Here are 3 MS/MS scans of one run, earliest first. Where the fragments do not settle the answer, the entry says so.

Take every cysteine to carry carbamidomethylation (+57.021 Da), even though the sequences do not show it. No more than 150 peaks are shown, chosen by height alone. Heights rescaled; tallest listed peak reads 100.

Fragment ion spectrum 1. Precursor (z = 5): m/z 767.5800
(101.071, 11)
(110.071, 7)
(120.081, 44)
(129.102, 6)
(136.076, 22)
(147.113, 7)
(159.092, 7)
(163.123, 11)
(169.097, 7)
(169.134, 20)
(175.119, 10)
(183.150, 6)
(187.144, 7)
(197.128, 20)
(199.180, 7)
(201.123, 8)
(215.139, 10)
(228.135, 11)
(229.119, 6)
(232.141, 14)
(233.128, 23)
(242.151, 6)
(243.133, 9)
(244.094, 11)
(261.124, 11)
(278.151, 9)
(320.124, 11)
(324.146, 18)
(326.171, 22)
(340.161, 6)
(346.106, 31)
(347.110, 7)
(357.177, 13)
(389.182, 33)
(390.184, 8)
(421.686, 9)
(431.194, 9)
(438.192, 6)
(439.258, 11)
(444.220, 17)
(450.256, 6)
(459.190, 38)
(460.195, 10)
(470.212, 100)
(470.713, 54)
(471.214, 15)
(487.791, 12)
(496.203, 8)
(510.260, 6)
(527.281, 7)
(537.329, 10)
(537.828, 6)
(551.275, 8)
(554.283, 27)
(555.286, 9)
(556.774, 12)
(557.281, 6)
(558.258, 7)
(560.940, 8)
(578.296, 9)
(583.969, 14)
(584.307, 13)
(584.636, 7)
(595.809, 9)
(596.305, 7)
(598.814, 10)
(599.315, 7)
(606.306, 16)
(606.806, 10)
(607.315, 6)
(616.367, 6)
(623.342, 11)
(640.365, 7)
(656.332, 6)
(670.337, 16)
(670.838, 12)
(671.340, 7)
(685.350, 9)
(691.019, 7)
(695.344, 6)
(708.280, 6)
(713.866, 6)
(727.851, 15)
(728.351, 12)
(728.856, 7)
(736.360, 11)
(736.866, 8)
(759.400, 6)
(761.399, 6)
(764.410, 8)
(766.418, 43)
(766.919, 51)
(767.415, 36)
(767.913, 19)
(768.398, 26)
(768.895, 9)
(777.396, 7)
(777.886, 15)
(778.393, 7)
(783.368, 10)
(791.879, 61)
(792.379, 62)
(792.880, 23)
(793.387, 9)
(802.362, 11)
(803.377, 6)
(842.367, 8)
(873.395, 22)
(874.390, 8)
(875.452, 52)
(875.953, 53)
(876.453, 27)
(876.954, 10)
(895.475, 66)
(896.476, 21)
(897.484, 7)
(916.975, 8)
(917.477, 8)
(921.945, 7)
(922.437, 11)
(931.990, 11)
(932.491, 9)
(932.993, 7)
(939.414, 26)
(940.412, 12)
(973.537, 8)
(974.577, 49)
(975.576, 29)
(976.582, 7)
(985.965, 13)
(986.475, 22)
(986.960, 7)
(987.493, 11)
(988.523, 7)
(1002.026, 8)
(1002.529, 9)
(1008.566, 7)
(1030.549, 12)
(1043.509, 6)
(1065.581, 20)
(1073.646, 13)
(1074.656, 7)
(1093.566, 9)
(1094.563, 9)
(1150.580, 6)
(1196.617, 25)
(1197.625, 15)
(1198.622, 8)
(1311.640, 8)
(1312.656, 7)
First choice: WHNLPAHQGAVQDQPYQLPVEIDPLIASNTGMHR via the M+1 peak 80%; alternatively WHNLPAHQGAVQDQPYQ[Deamidated]LPVEIDPLIASNTGMHR 5%
Either deamidation, or the instrument picked a heavier isotope.
Interpreted peaks (top candidate): 175.119 y1, 802.362 y7, 873.395 y8, 986.475 y9, 1196.617 y11, 598.814 y11²⁺, 1311.640 y12, 656.332 y12²⁺, 777.396 y14²⁺, 875.452 y16²⁺, 583.969 y16³⁺, 931.990 y17²⁺, 324.146 b2, 438.192 b3, 551.275 b4, 556.774 b10²⁺, 606.306 b11²⁺, 670.337 b12²⁺, 727.851 b13²⁺, 791.879 b14²⁺, 921.945 b16²⁺, 985.965 b17²⁺, 695.344 b18³⁺, 987.493 b26³⁺, 783.368 b14-NH3²⁺, 228.135 internal-GAV, 326.171 internal-PVE, 389.182 internal-QPY, 439.258 internal-LPVE, 554.283 internal-PVEID, 599.315 internal-PYQLP, 101.071 Imm-Q, 110.071 Imm-H, 136.076 Imm-Y, 159.092 Imm-W, 390.184 internal-QPY 13C, 555.286 internal-PVEID 13C, 557.281 b10²⁺ 13C, 584.307 y16³⁺ 13C, 584.636 y16³⁺ 13C2, 606.806 b11²⁺ 13C, 670.838 b12²⁺ 13C, 671.340 b12²⁺ 13C2, 728.351 b13²⁺ 13C, 728.856 b13²⁺ 13C2, 792.379 b14²⁺ 13C, 792.880 b14²⁺ 13C2, 793.387 b14²⁺ 13C3, 875.953 y16²⁺ 13C, 876.453 y16²⁺ 13C2, 876.954 y16²⁺ 13C3, 932.491 y17²⁺ 13C, 932.993 y17²⁺ 13C2, 1197.625 y11 13C, 1198.622 y11 13C2

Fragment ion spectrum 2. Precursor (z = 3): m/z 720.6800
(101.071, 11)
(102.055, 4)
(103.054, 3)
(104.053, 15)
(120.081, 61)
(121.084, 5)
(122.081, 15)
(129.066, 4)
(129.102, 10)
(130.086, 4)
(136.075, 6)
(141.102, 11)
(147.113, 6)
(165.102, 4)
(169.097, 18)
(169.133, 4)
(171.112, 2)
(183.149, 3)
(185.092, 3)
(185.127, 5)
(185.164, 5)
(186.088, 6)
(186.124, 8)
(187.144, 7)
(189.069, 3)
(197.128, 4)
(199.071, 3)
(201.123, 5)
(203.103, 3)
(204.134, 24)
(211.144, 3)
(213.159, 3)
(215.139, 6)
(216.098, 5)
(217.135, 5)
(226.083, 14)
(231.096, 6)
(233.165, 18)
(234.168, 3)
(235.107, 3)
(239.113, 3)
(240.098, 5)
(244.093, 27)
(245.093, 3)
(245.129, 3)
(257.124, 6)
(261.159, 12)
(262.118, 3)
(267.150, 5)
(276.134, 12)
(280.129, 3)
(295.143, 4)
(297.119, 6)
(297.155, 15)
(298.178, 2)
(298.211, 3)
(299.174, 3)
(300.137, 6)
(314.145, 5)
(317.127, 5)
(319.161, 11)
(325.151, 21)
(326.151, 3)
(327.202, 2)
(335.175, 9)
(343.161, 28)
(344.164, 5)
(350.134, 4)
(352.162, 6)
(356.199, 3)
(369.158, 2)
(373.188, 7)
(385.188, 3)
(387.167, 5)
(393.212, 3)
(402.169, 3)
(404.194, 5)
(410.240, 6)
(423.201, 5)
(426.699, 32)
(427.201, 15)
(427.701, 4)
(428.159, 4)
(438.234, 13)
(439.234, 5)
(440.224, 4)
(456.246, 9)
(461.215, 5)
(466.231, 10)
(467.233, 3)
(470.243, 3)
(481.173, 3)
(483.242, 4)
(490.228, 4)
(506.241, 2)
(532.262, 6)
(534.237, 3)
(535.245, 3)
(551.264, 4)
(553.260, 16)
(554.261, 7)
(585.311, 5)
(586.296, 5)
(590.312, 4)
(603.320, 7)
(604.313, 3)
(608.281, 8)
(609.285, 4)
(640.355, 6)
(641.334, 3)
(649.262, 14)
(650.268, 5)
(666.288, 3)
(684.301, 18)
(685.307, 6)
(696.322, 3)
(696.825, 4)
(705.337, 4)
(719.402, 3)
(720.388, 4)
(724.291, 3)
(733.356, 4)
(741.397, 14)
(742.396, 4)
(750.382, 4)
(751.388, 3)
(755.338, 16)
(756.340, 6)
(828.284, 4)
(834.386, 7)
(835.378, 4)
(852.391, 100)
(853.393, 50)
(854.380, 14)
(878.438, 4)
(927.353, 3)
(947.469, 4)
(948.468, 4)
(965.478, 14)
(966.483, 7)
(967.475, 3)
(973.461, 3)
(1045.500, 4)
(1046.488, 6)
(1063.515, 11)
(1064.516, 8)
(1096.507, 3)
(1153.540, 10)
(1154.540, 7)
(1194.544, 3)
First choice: ENVIFFQQGMLPAMSFDGK via the M+1 peak 90%
Interpreted peaks: 147.113 y1, 204.134 y2, 319.161 y3, 466.231 y4, 553.260 y5, 684.301 y6, 755.338 y7, 852.391 y8, 426.699 y8²⁺, 965.478 y9, 483.242 y9²⁺, 1096.507 y10, 1153.540 y11, 705.337 y13²⁺, 244.093 b2, 343.161 b3, 456.246 b4, 750.382 b6, 878.438 b7, 1063.515 b9, 129.102 y1-H2O, 130.086 y1-NH3, 186.124 y2-H2O, 535.245 y5-H2O, 666.288 y6-H2O, 834.386 y8-H2O, 947.469 y9-H2O, 696.322 y13-H2O²⁺, 226.083 b2-H2O, 325.151 b3-H2O, 438.234 b4-H2O, 733.356 b6-NH3, 1045.500 b9-H2O, 1046.488 b9-NH3, 102.055 a1, 216.098 a2, 141.102 internal-PA-CO, 169.097 internal-PA, 183.149 internal-LP-CO, 185.164 internal-VI-CO, 186.088 internal-QG, 189.069 internal-GM, 211.144 internal-LP, 213.159 internal-VI, 233.165 internal-IF-CO, 235.107 internal-SF, 257.124 internal-QQ, 261.159 internal-IF, 267.150 internal-FF-CO, 276.134 internal-FQ, 295.143 internal-FF, 300.137 internal-PAM, 314.145 internal-QQG, 317.127 internal-QGM, 327.202 internal-NVI, 350.134 internal-SFD, 387.167 internal-PAMS, 404.194 internal-FQQ, 423.201 internal-FFQ, 461.215 internal-FQQG, 481.173 internal-MSFD, 534.237 internal-PAMSF, 551.264 internal-FFQQ, 649.262 internal-PAMSFD, 101.071 Imm-Q, 104.053 Imm-M, 120.081 Imm-F, 121.084 Imm-F 13C, 234.168 internal-IF-CO 13C, 326.151 b3-H2O 13C, 344.164 b3 13C, 427.201 y8²⁺ 13C, 427.701 y8²⁺ 13C2, 439.234 b4-H2O 13C, 467.233 y4 13C, 554.261 y5 13C, 650.268 internal-PAMSFD 13C, 685.307 y6 13C, 696.825 y13-H2O²⁺ 13C, 751.388 b6 13C, 756.340 y7 13C, 853.393 y8 13C, 948.468 y9-H2O 13C, 966.483 y9 13C, 1064.516 b9 13C, 1154.540 y11 13C

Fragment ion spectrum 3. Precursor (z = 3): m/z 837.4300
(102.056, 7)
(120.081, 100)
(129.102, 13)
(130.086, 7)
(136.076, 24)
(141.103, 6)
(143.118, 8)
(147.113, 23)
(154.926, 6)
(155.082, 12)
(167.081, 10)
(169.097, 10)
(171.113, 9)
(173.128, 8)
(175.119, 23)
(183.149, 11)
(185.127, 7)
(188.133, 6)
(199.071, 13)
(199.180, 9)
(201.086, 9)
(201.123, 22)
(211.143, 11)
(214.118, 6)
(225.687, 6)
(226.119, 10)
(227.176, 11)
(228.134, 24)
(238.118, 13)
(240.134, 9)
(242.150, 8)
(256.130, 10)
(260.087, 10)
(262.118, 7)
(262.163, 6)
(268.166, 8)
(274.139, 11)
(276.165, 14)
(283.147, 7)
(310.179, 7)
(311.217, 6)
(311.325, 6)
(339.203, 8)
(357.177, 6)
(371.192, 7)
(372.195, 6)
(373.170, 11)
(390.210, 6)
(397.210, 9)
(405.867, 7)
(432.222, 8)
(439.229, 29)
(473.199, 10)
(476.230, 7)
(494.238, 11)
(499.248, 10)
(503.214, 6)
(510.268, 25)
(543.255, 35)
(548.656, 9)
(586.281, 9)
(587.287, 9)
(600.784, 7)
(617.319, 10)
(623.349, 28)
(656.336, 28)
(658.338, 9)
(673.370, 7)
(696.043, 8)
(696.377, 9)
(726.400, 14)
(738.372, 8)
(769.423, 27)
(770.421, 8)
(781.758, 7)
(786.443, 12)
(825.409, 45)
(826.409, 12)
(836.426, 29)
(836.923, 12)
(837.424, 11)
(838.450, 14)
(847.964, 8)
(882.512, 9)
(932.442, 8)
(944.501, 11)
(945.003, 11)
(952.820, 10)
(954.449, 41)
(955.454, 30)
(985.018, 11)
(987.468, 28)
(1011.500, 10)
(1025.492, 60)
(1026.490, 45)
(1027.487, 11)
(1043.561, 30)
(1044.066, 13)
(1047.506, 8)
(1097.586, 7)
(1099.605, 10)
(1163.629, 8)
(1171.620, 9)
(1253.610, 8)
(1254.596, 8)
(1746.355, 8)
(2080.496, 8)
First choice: QFGNILILSGDVN[Deamidated]LAESDLAYTR 95%
Interpreted peaks: 175.119 y1, 276.165 y2, 439.229 y3, 510.268 y4, 623.349 y5, 738.372 y6, 825.409 y7, 954.449 y8, 1025.492 y9, 1253.610 y11, 673.370 b6, 786.443 b7, 543.255 b5-NH3, 656.336 b6-NH3, 769.423 b7-NH3, 882.512 b8-NH3, 837.424 parent³⁺, 173.128 internal-LS-CO, 185.127 internal-LA, 199.180 internal-IL-CO, 201.086 internal-AE, 201.123 internal-LS, 227.176 internal-IL, 228.134 internal-NI, 260.087 internal-SGD, 373.170 internal-LSGD, 432.222 internal-FGNI, 102.056 Imm-E, 120.081 Imm-F, 136.076 Imm-Y, 770.421 b7-NH3 13C, 826.409 y7 13C, 955.454 y8 13C, 1026.490 y9 13C, 1027.487 y9 13C2

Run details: Taxon: Homo sapiens. Proteome characterization of gland-confined prostate tumours and adjacent non-malignant prostate tissue from formalin-fixed paraffin-embedded radical prostatectomy specimens. Each sample was quantified against a spiked-in Super-SILAC standard and fractionated by strong anion exchange; this part holds five samples of six fractions each. Sample conditions: material: prostate tissue, formalin-fixed paraffin-embedded; method: Super-SILAC spike-in standard, SAX fractionation, Q Exactive; extract: whole cell protein extract, FASP digest. The sample was digested using trypsin. Acquired with HCD fragmentation.